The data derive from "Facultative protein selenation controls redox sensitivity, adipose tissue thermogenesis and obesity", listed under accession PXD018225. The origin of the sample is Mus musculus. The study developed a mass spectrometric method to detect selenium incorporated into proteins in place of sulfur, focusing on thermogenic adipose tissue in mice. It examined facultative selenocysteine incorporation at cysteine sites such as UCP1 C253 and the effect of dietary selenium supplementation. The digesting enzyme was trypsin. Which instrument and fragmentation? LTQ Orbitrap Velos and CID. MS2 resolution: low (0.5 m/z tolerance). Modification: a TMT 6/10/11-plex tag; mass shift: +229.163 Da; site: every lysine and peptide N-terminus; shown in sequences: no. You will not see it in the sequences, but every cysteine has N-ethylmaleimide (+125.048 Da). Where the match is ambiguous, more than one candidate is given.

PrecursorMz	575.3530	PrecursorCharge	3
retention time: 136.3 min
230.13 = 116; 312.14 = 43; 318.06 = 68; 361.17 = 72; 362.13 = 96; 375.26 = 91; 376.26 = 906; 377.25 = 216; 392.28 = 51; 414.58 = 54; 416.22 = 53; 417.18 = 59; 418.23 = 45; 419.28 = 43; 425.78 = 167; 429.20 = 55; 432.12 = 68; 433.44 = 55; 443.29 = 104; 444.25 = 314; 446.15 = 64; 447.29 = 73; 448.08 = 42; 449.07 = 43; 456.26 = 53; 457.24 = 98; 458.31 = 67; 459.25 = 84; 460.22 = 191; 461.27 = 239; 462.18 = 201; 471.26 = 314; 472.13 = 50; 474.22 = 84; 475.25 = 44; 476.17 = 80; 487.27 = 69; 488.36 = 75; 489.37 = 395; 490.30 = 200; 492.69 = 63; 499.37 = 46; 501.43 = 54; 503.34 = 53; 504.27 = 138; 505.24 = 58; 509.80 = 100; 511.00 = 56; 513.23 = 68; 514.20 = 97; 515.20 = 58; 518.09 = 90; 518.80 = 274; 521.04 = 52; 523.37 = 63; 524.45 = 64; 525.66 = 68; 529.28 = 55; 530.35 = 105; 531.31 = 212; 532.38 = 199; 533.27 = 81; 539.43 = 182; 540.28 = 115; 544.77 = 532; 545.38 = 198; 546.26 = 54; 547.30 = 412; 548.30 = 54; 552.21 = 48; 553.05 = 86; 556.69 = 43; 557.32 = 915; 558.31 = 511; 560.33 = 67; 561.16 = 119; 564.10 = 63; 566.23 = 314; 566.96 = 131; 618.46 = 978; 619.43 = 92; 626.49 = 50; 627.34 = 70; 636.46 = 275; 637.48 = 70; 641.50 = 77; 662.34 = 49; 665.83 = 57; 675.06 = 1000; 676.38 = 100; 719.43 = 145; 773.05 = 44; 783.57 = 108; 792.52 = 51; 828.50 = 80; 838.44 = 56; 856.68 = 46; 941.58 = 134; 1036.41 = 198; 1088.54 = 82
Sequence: QVLEEIFFLK (0.99)
Chemical formula: C78[13C]8H136N14[15N]2O20; Intensity explained: 35%; Backbone bonds with an ion: 6 of 9; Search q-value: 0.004; Precursor neutral mass: 1723.037 Da
Assigned peaks: 376.26 (y(1)), 489.37 (y(2)), 636.46 (y(3)), 783.57 (y(4)), 457.24 (b(2)), 828.50 (b(5)), 941.58 (b(6)), 1088.54 (b(7)), 544.77 (b(7)++), 675.06 (b(9)++), 471.26 (b(6)++ or y(2)-H2O), 618.46 (b(8)++ or y(3)-H2O), 377.25 (y(1) M+1), 637.48 (y(3) M+1)